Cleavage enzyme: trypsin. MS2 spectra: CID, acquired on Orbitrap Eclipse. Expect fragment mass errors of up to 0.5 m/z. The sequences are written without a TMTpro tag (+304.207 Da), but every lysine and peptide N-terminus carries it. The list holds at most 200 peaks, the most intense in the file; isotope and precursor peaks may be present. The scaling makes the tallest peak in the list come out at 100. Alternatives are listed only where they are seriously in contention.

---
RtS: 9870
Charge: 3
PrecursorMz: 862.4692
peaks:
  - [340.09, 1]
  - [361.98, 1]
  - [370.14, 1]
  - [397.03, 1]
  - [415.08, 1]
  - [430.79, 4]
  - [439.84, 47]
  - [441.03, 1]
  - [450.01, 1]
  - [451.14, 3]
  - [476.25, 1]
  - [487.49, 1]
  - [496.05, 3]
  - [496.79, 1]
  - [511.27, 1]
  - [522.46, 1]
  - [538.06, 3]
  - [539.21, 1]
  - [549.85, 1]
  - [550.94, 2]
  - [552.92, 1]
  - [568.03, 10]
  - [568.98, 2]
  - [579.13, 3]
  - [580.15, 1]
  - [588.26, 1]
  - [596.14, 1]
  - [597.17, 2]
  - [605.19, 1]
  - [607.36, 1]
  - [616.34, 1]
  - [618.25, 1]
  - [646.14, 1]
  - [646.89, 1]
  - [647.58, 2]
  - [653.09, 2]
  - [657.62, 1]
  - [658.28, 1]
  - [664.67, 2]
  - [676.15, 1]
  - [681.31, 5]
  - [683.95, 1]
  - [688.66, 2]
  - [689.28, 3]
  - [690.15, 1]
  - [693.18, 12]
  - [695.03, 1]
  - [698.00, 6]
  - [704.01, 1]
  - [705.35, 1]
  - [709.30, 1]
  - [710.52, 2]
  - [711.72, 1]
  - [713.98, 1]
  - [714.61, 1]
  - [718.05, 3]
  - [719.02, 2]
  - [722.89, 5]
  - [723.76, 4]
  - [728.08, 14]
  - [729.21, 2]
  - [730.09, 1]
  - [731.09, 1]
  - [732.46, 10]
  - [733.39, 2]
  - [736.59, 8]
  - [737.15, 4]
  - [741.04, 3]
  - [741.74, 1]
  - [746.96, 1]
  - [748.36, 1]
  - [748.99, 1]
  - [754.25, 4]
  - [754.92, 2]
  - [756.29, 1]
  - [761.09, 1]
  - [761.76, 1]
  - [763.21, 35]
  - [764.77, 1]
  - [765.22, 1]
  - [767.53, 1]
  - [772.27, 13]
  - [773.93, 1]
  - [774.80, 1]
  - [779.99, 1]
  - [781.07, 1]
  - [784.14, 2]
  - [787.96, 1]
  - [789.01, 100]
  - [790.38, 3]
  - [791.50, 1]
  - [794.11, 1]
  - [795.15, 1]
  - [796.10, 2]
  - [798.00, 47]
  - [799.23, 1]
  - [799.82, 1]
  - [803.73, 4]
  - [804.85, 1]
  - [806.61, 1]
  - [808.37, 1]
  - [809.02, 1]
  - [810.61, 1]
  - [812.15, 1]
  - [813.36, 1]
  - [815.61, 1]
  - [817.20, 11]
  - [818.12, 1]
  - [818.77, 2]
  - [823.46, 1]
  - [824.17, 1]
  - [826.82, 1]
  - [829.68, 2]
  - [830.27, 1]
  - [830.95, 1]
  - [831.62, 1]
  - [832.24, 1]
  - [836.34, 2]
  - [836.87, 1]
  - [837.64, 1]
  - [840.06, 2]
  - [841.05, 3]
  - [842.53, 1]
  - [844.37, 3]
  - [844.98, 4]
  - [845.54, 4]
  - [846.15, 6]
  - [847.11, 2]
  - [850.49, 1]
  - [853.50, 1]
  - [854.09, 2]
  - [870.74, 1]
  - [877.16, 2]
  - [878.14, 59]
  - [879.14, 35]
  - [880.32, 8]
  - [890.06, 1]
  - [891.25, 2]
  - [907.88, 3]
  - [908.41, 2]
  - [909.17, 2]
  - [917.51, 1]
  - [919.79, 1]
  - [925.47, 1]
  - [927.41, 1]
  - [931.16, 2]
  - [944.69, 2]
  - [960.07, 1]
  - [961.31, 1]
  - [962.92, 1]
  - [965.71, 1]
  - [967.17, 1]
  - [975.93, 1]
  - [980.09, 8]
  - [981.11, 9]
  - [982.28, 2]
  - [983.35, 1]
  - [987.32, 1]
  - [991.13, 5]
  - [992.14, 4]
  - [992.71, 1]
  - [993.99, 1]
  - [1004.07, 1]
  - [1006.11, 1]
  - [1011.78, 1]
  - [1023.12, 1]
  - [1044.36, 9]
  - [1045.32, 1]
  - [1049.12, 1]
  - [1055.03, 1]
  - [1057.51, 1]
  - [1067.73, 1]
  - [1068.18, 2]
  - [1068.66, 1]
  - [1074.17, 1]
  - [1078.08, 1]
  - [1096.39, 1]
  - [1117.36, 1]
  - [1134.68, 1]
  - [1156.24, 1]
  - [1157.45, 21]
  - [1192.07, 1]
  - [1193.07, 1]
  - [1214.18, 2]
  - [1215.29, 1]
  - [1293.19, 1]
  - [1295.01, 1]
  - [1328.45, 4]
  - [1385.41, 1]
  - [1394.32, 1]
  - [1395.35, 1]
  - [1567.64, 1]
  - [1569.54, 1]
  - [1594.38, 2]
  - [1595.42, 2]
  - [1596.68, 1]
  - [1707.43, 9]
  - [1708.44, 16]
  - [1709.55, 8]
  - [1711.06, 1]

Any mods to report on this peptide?
Modifications to report: none.

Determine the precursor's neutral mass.
Taking the proton mass 1.00728 off the m/z and then multiplying by 3 gives 2584.386 Da.

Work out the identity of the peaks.
451.14 y1, 538.06 y2, 878.14 y5, 439.84 y5++, 991.13 y6, 496.05 y6++, 754.92 y11++, 817.20 b5, 980.09 b6, 741.04 b11++, 798.00 b12++, 1707.43 b13, 854.09 b13++, 732.46 b11-H2O++ or b11-NH3++, 789.01 b12-H2O++ or a5, 539.21 y2 isotope, 818.12 b5 isotope, 879.14 y5 isotope

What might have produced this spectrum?
- LLDGNYPDTTSLIPQDSK (confidence 99%)

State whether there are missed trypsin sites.
There are none.

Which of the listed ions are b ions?
b5, b6, b11, b12 and b13.

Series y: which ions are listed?
y1, y2, y5, y6 and y11.